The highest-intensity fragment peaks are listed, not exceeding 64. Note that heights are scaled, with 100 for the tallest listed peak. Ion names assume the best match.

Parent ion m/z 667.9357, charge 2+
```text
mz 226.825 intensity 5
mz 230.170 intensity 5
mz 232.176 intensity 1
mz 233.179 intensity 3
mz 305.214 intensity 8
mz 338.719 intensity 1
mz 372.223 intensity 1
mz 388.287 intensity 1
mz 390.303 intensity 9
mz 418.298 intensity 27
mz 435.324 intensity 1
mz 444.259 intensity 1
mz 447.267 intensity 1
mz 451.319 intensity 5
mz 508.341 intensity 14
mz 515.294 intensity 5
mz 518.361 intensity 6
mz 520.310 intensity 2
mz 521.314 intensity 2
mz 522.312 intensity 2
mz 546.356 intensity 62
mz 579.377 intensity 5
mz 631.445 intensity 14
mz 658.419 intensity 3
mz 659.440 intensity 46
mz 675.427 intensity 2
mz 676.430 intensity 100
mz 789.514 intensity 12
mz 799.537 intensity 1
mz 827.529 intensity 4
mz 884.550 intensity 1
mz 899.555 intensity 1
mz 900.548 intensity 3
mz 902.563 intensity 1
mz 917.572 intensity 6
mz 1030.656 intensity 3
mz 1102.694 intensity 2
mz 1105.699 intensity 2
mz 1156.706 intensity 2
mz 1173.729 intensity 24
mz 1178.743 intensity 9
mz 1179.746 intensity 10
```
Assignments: y4 676.430 | b2 546.356 | b3 659.440 | b1 418.298 | y2 508.341 | a3 631.445 | y5 789.514 | a1 390.303 | cleaved tag 305.214 | y6 917.572 | a2 518.361 | y3 579.377 | y1 451.319 | b5 827.529 | y6-NH3 900.548 | y4-H2O 658.419 | b6 884.550 | y4++ 338.719 | a5 799.537
Putative peptide: [TMTpro]-LQIPAGK[TMTpro]
Confidence: 99%
Chemical formula: C49[13C]14H109N11[15N]4O15; Theoretical neutral mass: 1333.8579 Da; Mass error: -0.8 ppm; Share of listed intensity explained: 79%; Backbone bonds with an ion: 6 of 6; Source protein: Large ribosomal subunit protein uL11 (rplK, P62432); Location: 11-17; Protein's organism: Bdellovibrio bacteriovorus; Observed mass: 1333.857 Da; Order not shown by the fragments: none

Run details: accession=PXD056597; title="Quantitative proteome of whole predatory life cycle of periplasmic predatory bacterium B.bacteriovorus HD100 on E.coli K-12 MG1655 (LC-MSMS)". Sample origin: Bdellovibrio bacteriovorus HD100. Sample conditions: strain: HD100 and K-12 MG1655; material: cell pellet; genotype: wild type; medium: Ca/HEPES buffer. The digesting enzyme was trypsin. Instrument of acquisition: Orbitrap Fusion Lumos.